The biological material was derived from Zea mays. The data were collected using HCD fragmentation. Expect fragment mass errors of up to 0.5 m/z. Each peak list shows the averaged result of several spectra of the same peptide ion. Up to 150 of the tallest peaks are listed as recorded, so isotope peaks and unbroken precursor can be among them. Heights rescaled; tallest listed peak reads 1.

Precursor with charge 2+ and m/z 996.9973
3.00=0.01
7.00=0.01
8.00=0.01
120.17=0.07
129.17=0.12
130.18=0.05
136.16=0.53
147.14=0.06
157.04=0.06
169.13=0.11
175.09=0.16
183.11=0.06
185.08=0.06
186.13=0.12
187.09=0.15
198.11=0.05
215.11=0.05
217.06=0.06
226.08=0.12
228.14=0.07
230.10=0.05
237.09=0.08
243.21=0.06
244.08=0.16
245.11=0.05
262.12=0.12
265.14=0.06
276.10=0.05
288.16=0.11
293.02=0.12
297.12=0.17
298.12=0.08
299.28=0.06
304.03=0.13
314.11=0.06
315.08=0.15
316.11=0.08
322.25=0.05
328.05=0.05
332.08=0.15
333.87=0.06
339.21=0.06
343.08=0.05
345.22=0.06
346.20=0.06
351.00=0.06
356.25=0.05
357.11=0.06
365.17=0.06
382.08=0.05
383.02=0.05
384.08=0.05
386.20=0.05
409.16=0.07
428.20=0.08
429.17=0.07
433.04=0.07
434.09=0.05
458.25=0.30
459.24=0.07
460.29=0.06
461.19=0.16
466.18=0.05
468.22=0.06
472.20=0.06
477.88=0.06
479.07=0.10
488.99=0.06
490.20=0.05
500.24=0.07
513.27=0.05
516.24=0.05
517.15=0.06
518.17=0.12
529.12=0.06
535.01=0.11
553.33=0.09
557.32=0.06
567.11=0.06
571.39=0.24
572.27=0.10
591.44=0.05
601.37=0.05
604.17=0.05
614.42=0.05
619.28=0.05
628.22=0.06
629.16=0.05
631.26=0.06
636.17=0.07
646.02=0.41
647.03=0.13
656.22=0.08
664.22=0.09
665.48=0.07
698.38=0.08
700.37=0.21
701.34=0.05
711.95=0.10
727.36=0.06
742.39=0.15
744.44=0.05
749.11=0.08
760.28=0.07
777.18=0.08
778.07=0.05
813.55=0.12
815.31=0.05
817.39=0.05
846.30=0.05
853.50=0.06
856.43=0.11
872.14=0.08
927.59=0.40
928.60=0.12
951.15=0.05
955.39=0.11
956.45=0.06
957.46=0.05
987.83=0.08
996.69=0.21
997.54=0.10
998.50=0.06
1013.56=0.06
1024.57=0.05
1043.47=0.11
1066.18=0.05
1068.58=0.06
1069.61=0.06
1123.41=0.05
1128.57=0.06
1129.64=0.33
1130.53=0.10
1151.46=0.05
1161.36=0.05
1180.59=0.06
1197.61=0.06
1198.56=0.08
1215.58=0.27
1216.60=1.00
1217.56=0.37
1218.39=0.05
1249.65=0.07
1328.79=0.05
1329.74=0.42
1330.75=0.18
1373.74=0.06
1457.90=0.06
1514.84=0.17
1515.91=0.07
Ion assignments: 136.16 [imm Y]; 169.13 [b2-H2O]; 175.09 [y1]; 187.09 [b2]; 288.16 [y2]; 332.08 [b3-H2O]; 458.25 [y4]; 459.24 [y4 isotope]; 461.19 [b4-H2O]; 479.07 [b4]; 518.17 [b5-H2O]; 553.33 [y5-H2O]; 571.39 [y5]; 572.27 [y5 isotope]; 636.17 [a6]; 664.22 [b6]; 700.37 [y6]; 701.34 [y6 isotope]; 760.28 [b7-NH3]; 813.55 [y7]; 846.30 [b8-H2O]; 927.59 [y8]; 928.60 [y8 isotope]; 1024.57 [y9-H2O]; 1129.64 [y10]; 1130.53 [y10 isotope]; 1180.59 [b11]; 1198.56 [y11-H2O]; 1216.60 [y11]; 1217.56 [y11 isotope]; 1329.74 [y12]; 1330.75 [y12 isotope]; 1514.84 [y14]; 1515.91 [y14 isotope]
Assignment: EGYEGQISSN[+0.9840]NIEIGIIR - fair, 70%; or EGYEGQISSNN[+0.9840]IEIGIIR - speculative, 30%
These differ only in where the modification sits.